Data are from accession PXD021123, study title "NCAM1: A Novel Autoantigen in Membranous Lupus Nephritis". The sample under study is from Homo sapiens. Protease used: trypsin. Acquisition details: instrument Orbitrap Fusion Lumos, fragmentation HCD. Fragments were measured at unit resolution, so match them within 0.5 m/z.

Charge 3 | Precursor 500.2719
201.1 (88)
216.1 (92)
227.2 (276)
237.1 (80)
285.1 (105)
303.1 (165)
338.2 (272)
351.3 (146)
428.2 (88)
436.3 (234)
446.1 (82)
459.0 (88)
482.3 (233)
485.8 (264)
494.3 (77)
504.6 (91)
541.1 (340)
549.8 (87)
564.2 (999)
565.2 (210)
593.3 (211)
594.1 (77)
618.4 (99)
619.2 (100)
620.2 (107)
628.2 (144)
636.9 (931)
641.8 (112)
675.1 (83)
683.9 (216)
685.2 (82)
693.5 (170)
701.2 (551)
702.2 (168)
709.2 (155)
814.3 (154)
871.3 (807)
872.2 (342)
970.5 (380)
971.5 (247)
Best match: LLSSQVGLHPEYR (99%)
Mods: none | Molecular formula: C67H107N19O20 | Calculated monoisotopic mass: 1497.7940 Da | Share of listed intensity explained: 72% | Cleavages seen: 10 of 12 | Protein: Exostosin-2 (EXT2, Q93063) | Location: 254-266 | Taxon: Homo sapiens | Specificity: one end was not made by the enzyme | Stretches of unproven order: P10-E11, Y12-R13
Marked peaks: 564.2 = y4; 636.9 = y11^2; 871.3 = y7; 701.2 = y5; 970.5 = y8; 872.2 = y7 iso1; 227.2 = b2; 338.2 = y2; 485.8 = y8^2; 971.5 = y8 iso1; 436.3 = y7^2; 593.3 = y10^2; 565.2 = y4 iso1; 693.5 = y12^2; 702.2 = y5 iso1; 814.3 = y6; 351.3 = y5^2; 549.8 = y9^2; 685.2 = b7; 494.3 = prec-H2O^3